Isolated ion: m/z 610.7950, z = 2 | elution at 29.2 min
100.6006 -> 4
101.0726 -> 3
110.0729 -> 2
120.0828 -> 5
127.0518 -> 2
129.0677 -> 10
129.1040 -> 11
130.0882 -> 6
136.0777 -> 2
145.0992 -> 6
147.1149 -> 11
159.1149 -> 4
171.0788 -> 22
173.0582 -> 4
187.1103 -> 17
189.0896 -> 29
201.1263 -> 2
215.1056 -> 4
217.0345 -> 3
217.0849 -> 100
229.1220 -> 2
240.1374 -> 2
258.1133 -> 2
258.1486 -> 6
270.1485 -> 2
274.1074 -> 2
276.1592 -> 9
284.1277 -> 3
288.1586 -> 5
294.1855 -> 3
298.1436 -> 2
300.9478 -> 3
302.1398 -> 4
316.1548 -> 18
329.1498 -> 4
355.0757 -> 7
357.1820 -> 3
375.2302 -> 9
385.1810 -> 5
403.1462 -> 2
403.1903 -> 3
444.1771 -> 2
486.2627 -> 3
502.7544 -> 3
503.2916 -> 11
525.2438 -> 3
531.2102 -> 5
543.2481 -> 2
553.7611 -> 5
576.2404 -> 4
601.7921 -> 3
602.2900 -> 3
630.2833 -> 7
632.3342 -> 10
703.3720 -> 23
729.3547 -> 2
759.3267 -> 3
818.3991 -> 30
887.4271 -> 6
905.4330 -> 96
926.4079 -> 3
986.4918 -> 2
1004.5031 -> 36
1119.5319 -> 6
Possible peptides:
- TDVSDAEQVEK (high)
PTMs: none
Molecular formula: C49H81N13O23
Calculated mass: 1219.5568 Da
Intensity explained: 81%
Backbone bonds with an ion: 10 of 10
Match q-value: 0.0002
Source protein: NAD(P)-dependent oxidoreductase (CNY62_07870, A0A1D2LFG5)
Residues: 60-70
Neutral mass: 1219.575 Da
Order taken from the database: none
Annotated peaks:
| m/z | ion |
|---|---|
| 101.0726 | imm. Q |
| 129.1040 | y1-H2O |
| 130.0882 | y1-NH3 |
| 147.1149 | y1 |
| 159.1149 | internal VS-CO |
| 187.1103 | internal VS |
| 189.0896 | a2 |
| 201.1263 | internal VE-CO |
| 215.1056 | internal DV |
| 217.0849 | b2 |
| 229.1220 | internal VE |
| 258.1133 | internal EQ |
| 258.1486 | y2-H2O |
| 274.1074 | internal SDA |
| 276.1592 | y2 |
| 284.1277 | internal DVS-H2O |
| 288.1586 | a3 |
| 298.1436 | b3-H2O |
| 302.1398 | internal DVS |
| 316.1548 | b3 |
| 329.1498 | internal AEQ |
| 357.1820 | internal EQV |
| 375.2302 | y3 |
| 385.1810 | b4-H2O |
| 403.1903 | b4 |
| 444.1771 | internal DAEQ |
| 486.2627 | y4-NH3 |
| 502.7544 | y9²⁺ |
| 503.2916 | y4 |
| 601.7921 | p-H2O²⁺ |
| 602.2900 | p-H2O²⁺ isotope |
| 632.3342 | y5 |
| 703.3720 | y6 |
| 818.3991 | y7 |
| 887.4271 | y8-H2O |
| 905.4330 | y8 |
| 986.4918 | y9-H2O |
| 1004.5031 | y9 |
| 1119.5319 | y10 |

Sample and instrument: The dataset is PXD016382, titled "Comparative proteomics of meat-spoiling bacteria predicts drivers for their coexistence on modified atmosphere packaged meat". The sample: material: bacterial cells; medium: meat simulation medium; time: exponential growth phase. The proteins had been digested by trypsin. The instrument was Q Exactive HF-X, and the fragmentation method was HCD.